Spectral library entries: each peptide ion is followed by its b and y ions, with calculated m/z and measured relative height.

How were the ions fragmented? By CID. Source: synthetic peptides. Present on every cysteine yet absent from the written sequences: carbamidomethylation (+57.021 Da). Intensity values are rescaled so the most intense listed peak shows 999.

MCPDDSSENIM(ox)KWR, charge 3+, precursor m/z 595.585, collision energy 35
175.119 20 y1
181.103 2 y2(2+)
245.150 10 y3(2+)
292.078 999 b2
361.198 30 y2
375.210 7 y5(2+)
389.131 9 b3
432.231 56 y6(2+)
489.293 22 y3
496.753 18 y7(2+)
504.158 20 b4
540.269 20 y8(2+)
583.785 218 y9(2+)
619.185 33 b5
636.329 21 y4
641.298 186 y10(2+)
698.812 53 y11(2+)
706.217 8 b6
712.778 6 b12(2+)
749.413 154 y5
793.249 9 b7
805.818 6 b13(2+)
827.353 559 y13(2+)
863.456 15 y6
922.292 6 b8
992.498 3 y7
1036.335 4 b9
1079.530 3 y8
1149.419 1 b10
1166.562 4 y9
1281.589 1 y10
1296.454 2 b11

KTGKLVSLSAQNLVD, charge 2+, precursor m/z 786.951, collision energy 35
230.150 3 b2
233.113 7 y2
287.171 15 b3
346.197 7 y3
414.271 3 b8(2+)
415.266 54 b4
460.240 11 y4
493.306 9 b10(2+)
528.350 55 b5
557.335 46 b11(2+)
588.299 32 y5
614.356 141 b12(2+)
627.419 358 b6
659.336 22 y6
670.898 524 b13(2+)
672.380 22 y13(2+)
714.451 133 b7
720.433 999 b14(2+)
722.904 31 y14(2+)
746.368 64 y7
827.535 299 b8
859.452 23 y8
914.567 103 b9
946.484 96 y9
985.604 81 b10
1045.552 22 y10
1113.663 111 b11
1158.636 14 y11
1227.706 43 b12
1286.731 3 y12
1340.790 34 b13
1343.753 27 y13
1444.801 33 y14

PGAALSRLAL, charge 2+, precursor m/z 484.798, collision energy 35
155.081 120 b2
203.139 48 y2
226.119 173 b3
280.182 2 y5(2+)
297.156 223 b4
316.223 22 y3
327.190 125 b7(2+)
372.242 25 y7(2+)
383.732 313 b8(2+)
407.761 7 y8(2+)
410.240 263 b5
419.251 999 b9(2+)
472.324 98 y4
497.272 11 b6
559.356 442 y5
653.373 67 b7
672.440 330 y6
743.477 180 y7
766.457 94 b8
814.515 152 y8
837.494 92 b9
871.536 123 y9

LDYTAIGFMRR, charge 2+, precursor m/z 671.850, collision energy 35
229.118 3 b2
331.220 2 y2
333.679 5 y5(2+)
390.221 10 y6(2+)
392.182 4 b3
425.739 11 y7(2+)
462.261 4 y3
476.263 18 y8(2+)
493.229 7 b4
557.795 999 y9(2+)
564.266 18 b5
584.795 2 b10(2+)
609.329 7 y4
615.308 10 y10(2+)
666.350 1 y5
677.350 2 b6
734.372 2 b7
779.435 13 y6
850.472 8 y7
881.440 1 b8
951.519 4 y8
1012.481 1 b9
1114.583 1 y9
1168.582 35 b10
1229.609 1 y10

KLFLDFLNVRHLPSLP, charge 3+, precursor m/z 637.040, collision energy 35
195.131 2 b3(2+)
229.155 20 y2
242.186 13 b2
309.186 10 b5(2+)
316.187 18 y3
332.195 7 y6(2+)
389.255 10 b3
410.245 20 y7(2+)
413.239 61 y4
439.263 22 b7(2+)
496.284 21 b8(2+)
502.339 49 b4
516.801 41 y9(2+)
526.324 46 y5
573.343 68 y10(2+)
617.366 115 b5
663.382 7 y6
692.398 49 b11(2+)
704.391 33 y12(2+)
748.940 301 b12(2+)
760.933 29 y13(2+)
764.434 26 b6
797.467 76 b13(2+)
819.484 29 y7
834.467 135 y14(2+)
840.983 165 b14(2+)
891.009 164 y15(2+)
897.525 999 b15(2+)
918.552 27 y8
991.561 4 b8
1032.595 12 y9
1090.630 9 b9
1145.679 15 y10
1246.731 2 b10
1496.874 1 b12

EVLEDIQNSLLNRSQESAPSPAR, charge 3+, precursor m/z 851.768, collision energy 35
246.156 5 y2
264.150 8 y5(2+)
342.202 20 b3
343.185 43 y7(2+)
343.209 43 y3
430.241 13 y4
471.245 46 b4
527.294 999 y5
586.272 27 b5
593.302 247 y11(2+)
598.331 127 y6
650.324 448 y12(2+)
685.363 247 y7
699.356 119 b6
706.866 370 y13(2+)
762.904 48 b13(2+)
763.408 179 y14(2+)
806.924 194 y15(2+)
814.405 329 y8
827.415 94 b7
863.945 601 y16(2+)
870.450 49 b15(2+)
927.974 839 y17(2+)
934.971 63 b16(2+)
941.457 41 b8
942.464 88 y9
978.487 89 b17(2+)
984.516 245 y18(2+)
1014.006 326 b18(2+)
1028.490 22 b9
1029.496 134 y10
1042.030 808 y19(2+)
1062.532 15 b19(2+)
1106.551 629 y20(2+)
1141.573 50 b10
1154.574 47 b21(2+)
1163.093 704 y21(2+)
1185.597 10 y11
1190.093 22 b22(2+)
1254.658 55 b11
1299.640 2 y12
1368.701 24 b12
1525.808 2 y14
1611.834 8 b14
1612.840 6 y15
1739.892 5 b15

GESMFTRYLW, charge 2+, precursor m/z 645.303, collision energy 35
187.071 8 b2
205.097 244 y1
274.103 23 b3
318.181 98 y2
405.144 19 b4
405.184 19 b7(2+)
443.235 10 y6(2+)
481.245 58 y3
486.716 40 b8(2+)
508.755 8 y7(2+)
543.258 365 b9(2+)
552.212 130 b5
552.271 130 y8(2+)
616.792 30 y9(2+)
637.346 70 y4
653.260 5 b6
738.393 156 y5
809.361 142 b7
885.462 154 y6
972.424 180 b8
1016.502 22 y7
1085.508 999 b9
1103.534 36 y8

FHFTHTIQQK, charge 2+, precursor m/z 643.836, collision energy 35
275.171 39 y2
285.135 716 b2
335.658 1 b5(2+)
377.714 9 y6(2+)
386.182 107 b6(2+)
403.230 73 y3
432.203 359 b3
442.724 7 b7(2+)
501.772 51 y8(2+)
506.754 67 b8(2+)
516.314 110 y4
533.251 95 b4
570.301 380 y9(2+)
570.783 380 b9(2+)
617.362 268 y5
670.310 70 b5
754.421 259 y6
771.357 77 b6
855.468 480 y7
884.441 171 b7
1002.537 999 y8
1012.500 200 b8
1139.596 7 y9
1140.558 99 b9

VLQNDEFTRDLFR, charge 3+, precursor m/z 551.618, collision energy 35
175.119 8 y1
213.160 397 b2
218.139 1 y3(2+)
275.653 1 y4(2+)
322.187 32 y2
341.218 130 b3
353.703 30 y5(2+)
404.227 67 y6(2+)
435.271 63 y3
455.261 27 b4
477.761 130 y7(2+)
542.283 158 y8(2+)
570.288 41 b5
609.791 16 b10(2+)
656.818 999 y10(2+)
666.333 12 b11(2+)
699.331 17 b6
706.399 2 y5
739.867 9 b12(2+)
777.389 774 y12(2+)
807.447 1 y6
846.399 4 b7
947.447 1 b8
954.516 2 y7
1083.558 4 y8
1103.548 1 b9